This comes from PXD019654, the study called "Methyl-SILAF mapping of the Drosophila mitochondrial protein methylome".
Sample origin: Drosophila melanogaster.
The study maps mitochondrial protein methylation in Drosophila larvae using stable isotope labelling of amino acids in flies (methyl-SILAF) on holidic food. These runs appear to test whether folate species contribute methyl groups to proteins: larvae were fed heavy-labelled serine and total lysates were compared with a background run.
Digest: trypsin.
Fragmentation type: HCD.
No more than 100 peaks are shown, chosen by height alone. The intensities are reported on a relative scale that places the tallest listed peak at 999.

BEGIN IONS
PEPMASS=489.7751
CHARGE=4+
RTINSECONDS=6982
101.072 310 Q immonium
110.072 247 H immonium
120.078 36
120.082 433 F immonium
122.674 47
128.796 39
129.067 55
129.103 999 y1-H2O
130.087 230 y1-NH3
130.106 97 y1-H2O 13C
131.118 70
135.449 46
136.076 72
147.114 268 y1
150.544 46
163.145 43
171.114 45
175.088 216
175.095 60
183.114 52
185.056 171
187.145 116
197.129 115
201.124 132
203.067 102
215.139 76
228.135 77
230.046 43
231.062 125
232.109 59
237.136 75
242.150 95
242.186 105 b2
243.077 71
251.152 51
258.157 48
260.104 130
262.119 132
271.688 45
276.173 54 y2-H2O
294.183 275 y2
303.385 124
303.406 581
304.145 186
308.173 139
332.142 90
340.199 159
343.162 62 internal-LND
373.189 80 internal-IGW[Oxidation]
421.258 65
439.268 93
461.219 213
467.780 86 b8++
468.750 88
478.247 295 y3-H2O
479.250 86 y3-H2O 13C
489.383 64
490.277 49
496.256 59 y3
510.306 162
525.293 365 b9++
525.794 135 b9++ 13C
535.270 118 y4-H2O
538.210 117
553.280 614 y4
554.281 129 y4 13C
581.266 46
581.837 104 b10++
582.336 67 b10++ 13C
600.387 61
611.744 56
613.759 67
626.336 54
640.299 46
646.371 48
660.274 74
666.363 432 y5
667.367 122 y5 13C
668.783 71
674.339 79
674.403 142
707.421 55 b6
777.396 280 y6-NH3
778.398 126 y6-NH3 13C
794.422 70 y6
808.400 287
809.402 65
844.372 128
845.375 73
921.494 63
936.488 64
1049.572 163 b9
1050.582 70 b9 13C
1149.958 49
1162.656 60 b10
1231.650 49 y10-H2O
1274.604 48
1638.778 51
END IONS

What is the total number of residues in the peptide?
A total of 16 residues.

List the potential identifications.
IKLNHTLNDLQIGW[Oxidation]FK [strong, 90%]

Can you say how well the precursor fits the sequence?
Expected m/z 489.7730; deviation +4.3 ppm.

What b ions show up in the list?
b2, b6, b8, b9 and b10.

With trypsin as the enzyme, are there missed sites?
1 in total, after K2.

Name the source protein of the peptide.
Aconitate hydratase, mitochondrial (mAcon1, Q9VIE8), residues 759 to 774.